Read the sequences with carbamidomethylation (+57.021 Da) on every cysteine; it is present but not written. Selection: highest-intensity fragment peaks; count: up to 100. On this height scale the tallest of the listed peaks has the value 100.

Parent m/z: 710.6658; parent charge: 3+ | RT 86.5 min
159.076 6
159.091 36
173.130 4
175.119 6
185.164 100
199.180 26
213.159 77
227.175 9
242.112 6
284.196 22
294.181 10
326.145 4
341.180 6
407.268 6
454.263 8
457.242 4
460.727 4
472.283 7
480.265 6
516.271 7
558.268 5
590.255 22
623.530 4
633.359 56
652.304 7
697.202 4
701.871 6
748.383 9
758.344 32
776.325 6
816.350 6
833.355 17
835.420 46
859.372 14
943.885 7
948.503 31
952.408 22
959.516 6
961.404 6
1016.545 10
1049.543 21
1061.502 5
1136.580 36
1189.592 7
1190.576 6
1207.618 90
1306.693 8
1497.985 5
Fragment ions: y_1 at 175.119 | y_5 at 590.255 | y_6 at 776.325 | y_7 at 833.355 | y_8 at 961.404 | y_11^2+ at 652.304 | y_13^2+ at 758.344 | y_15^2+ at 859.372 | y_16^2+ at 952.408 | b_2 at 227.175 | y_16-17^2+ at 943.885 | a_2 at 199.180 | int. PDK at 341.180 | Imm-W at 159.091
Proposed peptide: LLWSDPDKDVQGWGENDR
Confidence: 99%
Molecular formula: C93H136N26O32; Calculated mass: 2128.9814 Da; Intensity explained: 25%; Bonds covered: 9 of 17; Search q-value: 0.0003; Neutral mass: 2128.976 Da; Termini: one end was not made by the enzyme; Residues whose order the peaks leave open: S4-D5, P6-D7, K8-V10, G14-D17

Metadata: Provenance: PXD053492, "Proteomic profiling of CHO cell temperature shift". Sample species: Cricetulus griseus. Sample conditions: strain: CHO-K1 (monoclonal antibody producing); material: cells; medium: SFM-II; treatment: 37 °C (no shift). enzyme=trypsin. Spectra were recorded on Orbitrap Eclipse using HCD fragmentation.